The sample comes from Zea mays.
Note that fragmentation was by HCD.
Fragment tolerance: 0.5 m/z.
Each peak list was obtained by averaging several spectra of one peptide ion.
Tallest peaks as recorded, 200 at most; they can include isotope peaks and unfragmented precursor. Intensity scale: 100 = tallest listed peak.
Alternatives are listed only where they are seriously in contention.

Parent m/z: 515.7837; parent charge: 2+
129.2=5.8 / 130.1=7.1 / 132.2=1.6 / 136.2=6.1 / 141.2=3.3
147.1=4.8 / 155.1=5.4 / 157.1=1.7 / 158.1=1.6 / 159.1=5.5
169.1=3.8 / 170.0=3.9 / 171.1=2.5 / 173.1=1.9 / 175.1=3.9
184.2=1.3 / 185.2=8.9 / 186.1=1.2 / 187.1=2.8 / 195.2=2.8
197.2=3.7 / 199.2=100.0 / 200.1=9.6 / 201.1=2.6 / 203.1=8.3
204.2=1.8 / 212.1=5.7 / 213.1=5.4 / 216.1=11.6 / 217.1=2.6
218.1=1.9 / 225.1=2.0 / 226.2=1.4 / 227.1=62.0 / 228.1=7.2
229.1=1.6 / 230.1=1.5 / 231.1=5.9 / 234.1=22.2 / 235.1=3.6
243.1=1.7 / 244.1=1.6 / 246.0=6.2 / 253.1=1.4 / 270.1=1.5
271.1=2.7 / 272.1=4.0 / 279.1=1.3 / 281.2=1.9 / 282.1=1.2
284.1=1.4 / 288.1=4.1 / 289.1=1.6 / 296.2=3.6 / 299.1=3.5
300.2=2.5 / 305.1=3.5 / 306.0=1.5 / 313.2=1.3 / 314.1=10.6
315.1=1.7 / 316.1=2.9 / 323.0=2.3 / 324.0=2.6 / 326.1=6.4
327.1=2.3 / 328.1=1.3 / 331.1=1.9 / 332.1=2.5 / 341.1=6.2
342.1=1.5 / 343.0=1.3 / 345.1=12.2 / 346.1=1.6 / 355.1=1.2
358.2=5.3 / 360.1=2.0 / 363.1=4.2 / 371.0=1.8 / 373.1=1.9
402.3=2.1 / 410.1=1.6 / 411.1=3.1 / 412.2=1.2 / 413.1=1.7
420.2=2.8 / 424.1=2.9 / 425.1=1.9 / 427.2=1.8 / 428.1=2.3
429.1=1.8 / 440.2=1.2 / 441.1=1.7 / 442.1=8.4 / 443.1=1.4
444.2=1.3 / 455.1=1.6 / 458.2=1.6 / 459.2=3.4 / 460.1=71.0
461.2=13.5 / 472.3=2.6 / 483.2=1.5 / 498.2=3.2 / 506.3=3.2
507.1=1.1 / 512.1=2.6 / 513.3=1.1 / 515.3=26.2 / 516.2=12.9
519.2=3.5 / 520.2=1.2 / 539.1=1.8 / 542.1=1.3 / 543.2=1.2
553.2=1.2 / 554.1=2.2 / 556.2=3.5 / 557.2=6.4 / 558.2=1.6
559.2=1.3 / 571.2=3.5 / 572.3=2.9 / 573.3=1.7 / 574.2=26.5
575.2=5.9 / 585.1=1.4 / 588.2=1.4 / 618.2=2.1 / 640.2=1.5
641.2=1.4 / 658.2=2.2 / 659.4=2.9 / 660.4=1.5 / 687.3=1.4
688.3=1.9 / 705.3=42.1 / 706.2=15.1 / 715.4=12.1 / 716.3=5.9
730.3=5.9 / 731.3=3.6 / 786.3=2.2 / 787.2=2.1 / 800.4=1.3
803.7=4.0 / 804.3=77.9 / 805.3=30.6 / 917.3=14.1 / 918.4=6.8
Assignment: LLVMNPESK - near certain, 99%
Modifications: none; Explained intensity: 58%; Order taken from the database: none
Fragment ions:
147.1  y1
199.2  a2
216.1  y2-H2O
227.1  b2
234.1  y2
326.1  b3
345.1  y3-H2O
363.1  y3
442.1  y4-H2O
460.1  y4
461.2  y4 iso1
556.2  y5-H2O
557.2  y5-NH3
558.2  y5-NH3 iso1
571.2  b5
574.2  y5
575.2  y5 iso1
705.3  y6
706.2  y6 iso1
786.3  y7-H2O
804.3  y7
805.3  y7 iso1
917.3  y8
918.4  y8 iso1